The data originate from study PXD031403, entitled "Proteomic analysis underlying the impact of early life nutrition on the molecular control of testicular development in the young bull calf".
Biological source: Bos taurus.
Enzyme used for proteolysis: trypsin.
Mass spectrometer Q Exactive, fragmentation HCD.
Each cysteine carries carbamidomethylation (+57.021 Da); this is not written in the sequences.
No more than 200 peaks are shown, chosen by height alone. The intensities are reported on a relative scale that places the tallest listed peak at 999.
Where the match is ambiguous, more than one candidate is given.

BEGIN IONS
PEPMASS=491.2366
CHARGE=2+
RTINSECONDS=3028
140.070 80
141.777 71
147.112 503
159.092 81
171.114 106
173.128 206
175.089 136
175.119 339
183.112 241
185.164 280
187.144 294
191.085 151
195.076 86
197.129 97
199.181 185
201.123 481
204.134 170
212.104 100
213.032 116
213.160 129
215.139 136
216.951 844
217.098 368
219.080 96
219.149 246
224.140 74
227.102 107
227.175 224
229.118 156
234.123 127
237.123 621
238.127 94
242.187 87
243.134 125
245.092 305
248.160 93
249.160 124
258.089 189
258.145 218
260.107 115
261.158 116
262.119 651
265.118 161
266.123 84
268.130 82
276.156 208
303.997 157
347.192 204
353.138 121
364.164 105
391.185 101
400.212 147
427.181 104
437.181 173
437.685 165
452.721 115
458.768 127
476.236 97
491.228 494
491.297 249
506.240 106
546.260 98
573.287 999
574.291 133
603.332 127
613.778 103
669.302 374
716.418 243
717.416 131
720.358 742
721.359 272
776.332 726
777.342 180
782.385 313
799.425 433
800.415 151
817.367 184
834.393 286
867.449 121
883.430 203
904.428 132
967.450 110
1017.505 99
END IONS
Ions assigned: 573.287 [y5]; 720.358 [y6]; 262.119 [b2]; 147.112 [y1]; 245.092 [b2-NH3]; 834.393 [y7]; 721.359 [y6 13C]; 258.145 [y2-H2O]; 276.156 [y2]; 347.192 [y3]; 574.291 [y5 13C]; 234.123 [a2]; 506.240 [b4]; 427.181 [internal-PEAE]; 476.236 [y4]
Ranking: {"FNFPEAEK": "99%"}
Modifications: none
Elemental formula: C46H64N10O14
Calculated mass: 980.4603 Da
Error: -1.7 ppm
Matched intensity: 27%
Bonds covered: 7 of 7
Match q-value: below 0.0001
Protein match: TBC1 domain family member 8 (TBC1D8, F1N7K9)
Protein positions: 166-173
Organism: Bos taurus
Measured neutral mass: 980.459 Da